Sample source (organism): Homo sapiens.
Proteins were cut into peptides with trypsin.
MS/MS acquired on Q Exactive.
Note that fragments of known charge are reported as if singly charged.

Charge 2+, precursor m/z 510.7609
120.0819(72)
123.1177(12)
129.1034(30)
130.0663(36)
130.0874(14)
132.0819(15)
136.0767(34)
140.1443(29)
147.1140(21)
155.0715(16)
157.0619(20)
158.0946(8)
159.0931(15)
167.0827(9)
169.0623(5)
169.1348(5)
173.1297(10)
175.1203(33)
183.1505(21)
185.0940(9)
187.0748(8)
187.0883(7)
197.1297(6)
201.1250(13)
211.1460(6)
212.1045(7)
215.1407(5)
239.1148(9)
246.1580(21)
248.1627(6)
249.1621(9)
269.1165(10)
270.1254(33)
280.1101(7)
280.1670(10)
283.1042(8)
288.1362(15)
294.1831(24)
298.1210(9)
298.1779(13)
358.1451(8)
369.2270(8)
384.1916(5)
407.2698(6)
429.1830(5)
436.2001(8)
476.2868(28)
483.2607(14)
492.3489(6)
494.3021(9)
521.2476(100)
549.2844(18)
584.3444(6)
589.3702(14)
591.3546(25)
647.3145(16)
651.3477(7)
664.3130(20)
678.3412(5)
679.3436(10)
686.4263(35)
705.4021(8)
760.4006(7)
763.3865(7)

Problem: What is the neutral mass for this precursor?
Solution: M = (m/z − 1.00728) × 2 = 1019.507 Da.

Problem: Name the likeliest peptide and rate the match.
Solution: EWNPSLFK, 99%

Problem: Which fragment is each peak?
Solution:
mz,ion
120.0819,Imm-F
129.1034,y1-H2O+
476.2868,y4-H2O+
591.3546,y5+
294.1831,y2+
147.1140,y1+
159.0931,Imm-W
288.1362,a2+
130.0874,y1-NH3+
298.1779,internal PSL
280.1670,internal PSL-H2O
298.1210,b2-H2O+
494.3021,y4+
705.4021,y6+
407.2698,y3+

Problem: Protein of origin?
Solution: Multidrug resistance-associated protein 1 (ABCC1, P33527), residues 308 to 315.

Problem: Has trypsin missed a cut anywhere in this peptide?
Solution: None present.

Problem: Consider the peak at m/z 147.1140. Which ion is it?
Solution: Identity of m/z 147.1140: y1+ - the last residue (K), charge 1+.